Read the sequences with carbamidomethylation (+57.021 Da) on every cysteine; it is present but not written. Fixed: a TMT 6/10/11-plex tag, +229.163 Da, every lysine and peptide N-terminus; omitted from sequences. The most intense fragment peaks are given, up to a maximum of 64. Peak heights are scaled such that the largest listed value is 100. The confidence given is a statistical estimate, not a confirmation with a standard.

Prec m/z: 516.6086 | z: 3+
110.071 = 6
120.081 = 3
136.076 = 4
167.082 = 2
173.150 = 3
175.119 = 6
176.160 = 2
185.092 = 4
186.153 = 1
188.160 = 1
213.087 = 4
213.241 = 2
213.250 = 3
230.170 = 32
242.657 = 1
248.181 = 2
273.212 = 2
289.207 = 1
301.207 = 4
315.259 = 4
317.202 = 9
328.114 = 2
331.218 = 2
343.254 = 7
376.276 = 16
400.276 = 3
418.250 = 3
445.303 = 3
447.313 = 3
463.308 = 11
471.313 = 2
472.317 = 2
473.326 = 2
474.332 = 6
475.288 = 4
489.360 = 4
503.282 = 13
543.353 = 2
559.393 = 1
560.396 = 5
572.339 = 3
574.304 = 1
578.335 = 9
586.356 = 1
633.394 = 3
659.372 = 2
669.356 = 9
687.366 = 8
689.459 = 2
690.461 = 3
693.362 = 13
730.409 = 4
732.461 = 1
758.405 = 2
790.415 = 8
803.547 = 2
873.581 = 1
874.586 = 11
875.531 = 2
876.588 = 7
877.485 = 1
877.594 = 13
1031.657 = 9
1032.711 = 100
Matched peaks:
  376.28 y1 +K
  463.31 y2 +S
  578.34 y3 +D
  693.36 y4 +D
  790.42 y5 +P
  317.20 b1 +S
  503.28 b2 +W
  687.37 b4 +PS
  758.41 b5 +A
  669.36 b4-H2O
  289.21 a1
  475.29 a2
  572.34 a3
  659.37 a4
  730.41 a5
  328.11 PDD internal
  230.17 cleaved tag
Likeliest peptide: SWPSAPDDSK [0.99]
Theoretical neutral mass: 1546.8033 Da; Matched intensity: 37%; Bonds covered: 8 of 9; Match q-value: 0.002; Organism: Homo sapiens; Residues the ladder does not order: P3-S4

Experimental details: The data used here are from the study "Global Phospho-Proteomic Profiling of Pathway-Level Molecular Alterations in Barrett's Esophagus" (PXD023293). Source species: Homo sapiens. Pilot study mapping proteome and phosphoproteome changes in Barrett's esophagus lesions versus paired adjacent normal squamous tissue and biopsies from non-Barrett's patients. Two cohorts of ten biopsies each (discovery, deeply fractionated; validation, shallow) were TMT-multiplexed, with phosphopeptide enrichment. Conditions of this sample: material: esophageal biopsy; multiplexed: Barrett's esophagus, paired adjacent normal and non-Barrett's control biopsies. The enzyme used for digestion was trypsin. Recorded on Q Exactive HF-X. Fragment peaks have been charge-reduced to 1+ wherever their charge could be determined.